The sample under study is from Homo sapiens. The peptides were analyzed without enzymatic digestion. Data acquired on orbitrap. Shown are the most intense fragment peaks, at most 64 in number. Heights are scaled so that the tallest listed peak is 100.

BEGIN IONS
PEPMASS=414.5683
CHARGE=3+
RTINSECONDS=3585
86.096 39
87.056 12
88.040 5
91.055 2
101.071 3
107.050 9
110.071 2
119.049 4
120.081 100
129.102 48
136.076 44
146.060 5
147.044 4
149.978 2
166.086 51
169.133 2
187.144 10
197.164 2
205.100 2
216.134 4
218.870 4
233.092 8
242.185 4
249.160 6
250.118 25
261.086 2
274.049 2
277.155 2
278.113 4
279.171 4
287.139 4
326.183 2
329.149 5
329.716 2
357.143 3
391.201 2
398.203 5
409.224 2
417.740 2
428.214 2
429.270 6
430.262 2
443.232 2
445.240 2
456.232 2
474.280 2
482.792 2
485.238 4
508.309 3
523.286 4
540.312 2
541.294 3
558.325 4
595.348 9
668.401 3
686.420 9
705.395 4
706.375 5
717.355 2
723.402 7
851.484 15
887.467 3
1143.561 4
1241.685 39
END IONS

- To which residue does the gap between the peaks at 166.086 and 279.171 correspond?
  The difference is 113.085, which corresponds to leucine or isoleucine (L/I), residue mass 113.084.

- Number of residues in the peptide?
  Residue count: 10.

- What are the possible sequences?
  #1 NYLKQSKTLF [0.99]

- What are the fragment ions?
  86.10 → immonium L/I
87.06 → a1
101.07 → immonium Q
120.08 → immonium F
136.08 → immonium Y
166.09 → y1
216.13 → int(SK)
242.19 → int(LK)
249.16 → int(YL-CO)
250.12 → a2
261.09 → b2-NH3
277.16 → int(YL)
278.11 → b2
279.17 → y2
391.20 → b3
417.74 → y7-NH3++
430.26 → int(SKTL)
445.24 → int(QSKT)
474.28 → y8-NH3++
482.79 → y8++
508.31 → y4
595.35 → y5
705.40 → y6-H2O
706.38 → y6-NH3
717.36 → b6-NH3
723.40 → y6
851.48 → y7
1241.69 → precursor

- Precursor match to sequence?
  Error in ppm: +1.2 (calculated m/z 414.5678).

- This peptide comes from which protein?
  Ligand-dependent nuclear receptor-interacting factor 1 (LRIF1, Q5T3J3), residues 464 to 473.